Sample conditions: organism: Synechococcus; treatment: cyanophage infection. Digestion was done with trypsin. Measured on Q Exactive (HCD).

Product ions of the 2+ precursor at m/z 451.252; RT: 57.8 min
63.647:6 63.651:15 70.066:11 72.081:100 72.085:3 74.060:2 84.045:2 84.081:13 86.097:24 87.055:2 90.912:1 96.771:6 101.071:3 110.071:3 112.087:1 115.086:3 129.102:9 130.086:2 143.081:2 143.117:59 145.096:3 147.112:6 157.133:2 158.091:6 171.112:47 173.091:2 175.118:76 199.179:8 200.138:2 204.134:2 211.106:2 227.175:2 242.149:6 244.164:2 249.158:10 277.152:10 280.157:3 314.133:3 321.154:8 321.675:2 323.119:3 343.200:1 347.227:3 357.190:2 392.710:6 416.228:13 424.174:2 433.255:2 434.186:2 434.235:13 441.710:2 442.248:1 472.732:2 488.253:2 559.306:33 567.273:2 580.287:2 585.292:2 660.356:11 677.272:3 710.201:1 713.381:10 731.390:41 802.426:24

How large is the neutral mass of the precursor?
The neutral mass is 900.489 Da, from (m/z − 1.00728) × 2.

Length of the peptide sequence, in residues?
Length: 9 residues.

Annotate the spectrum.
147.112 y1 +K, 347.227 y3 +TV, 559.306 y5 +PD, 280.157 y5^2, 660.356 y6 +T, 731.390 y7 +A, 802.426 y8 +A, 171.112 b2 +VA, 242.149 b3 +A, 129.102 y1-H2O, 130.086 y1-NH3, 321.675 y6-H2O^2, 713.381 y7-H2O, 357.190 y7-H2O^2, 392.710 y8-H2O^2, 143.117 a2, 442.248 precursor-H2O^2, 115.086 internal AA-CO, 143.081 internal AA, 145.096 internal AT-CO, 173.091 internal AT, 314.133 internal TPD, 70.066 imm(P), 72.081 imm(V), 74.060 imm(T), 84.081 imm(K-NH3)

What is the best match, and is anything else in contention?
VAATPDTVK
Estimated confidence: 99%
Other candidates: none in contention

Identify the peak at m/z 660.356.
m/z: 660.356 | Ion: y6 | Description: the last 6 residues (TPDTVK), charge 1+

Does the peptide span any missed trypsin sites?
None were missed.